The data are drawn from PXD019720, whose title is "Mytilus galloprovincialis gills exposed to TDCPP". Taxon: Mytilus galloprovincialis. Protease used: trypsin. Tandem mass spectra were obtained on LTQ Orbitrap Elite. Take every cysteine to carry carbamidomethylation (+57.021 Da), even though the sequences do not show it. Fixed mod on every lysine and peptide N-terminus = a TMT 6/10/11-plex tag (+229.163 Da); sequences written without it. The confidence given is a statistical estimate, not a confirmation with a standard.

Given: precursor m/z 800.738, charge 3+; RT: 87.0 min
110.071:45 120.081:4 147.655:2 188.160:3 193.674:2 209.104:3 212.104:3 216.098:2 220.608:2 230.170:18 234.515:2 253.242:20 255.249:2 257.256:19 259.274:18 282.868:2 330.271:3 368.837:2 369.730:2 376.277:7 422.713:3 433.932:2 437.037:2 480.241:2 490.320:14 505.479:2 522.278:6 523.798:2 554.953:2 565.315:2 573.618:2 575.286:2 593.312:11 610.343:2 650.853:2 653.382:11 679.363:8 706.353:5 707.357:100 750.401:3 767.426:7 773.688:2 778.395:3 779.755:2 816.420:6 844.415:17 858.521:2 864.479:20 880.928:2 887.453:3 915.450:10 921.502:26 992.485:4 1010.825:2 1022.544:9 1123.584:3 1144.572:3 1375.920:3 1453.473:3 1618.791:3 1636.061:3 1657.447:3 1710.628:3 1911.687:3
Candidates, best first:
1. YEANHAFTNTTGPNYNK, probability 99%
Formula: C101[13C]8H160N26[15N]2O33; Monoisotopic mass: 2399.1912 Da; Cleavages seen: 13 of 16; From protein: Dienelactone hydrolase domain-containing protein (MGAL_10B081397, A0A8B6H4D2); Position in protein: 522-538; Order not shown by the fragments: Y1-E2, F7-N9
Ion assignments: imm(H) (110.071) | imm(F) (120.081) | HA internal (209.104) | PN internal (212.104) | TN internal (216.098) | intact tag (230.170) | y1 (376.277) | b5(2+) (422.713) | y2 (490.320) | b2 (522.278) | a3 (565.315) | b3 (593.312) | y3 (653.382) | a4 (679.363) | b4 (707.357) | y4-NH3 (750.401) | y4 (767.426) | a5 (816.420) | b5 (844.415) | y5 (864.479) | a6 (887.453) | b6 (915.450) | y6 (921.502) | y7 (1022.544) | y8 (1123.584)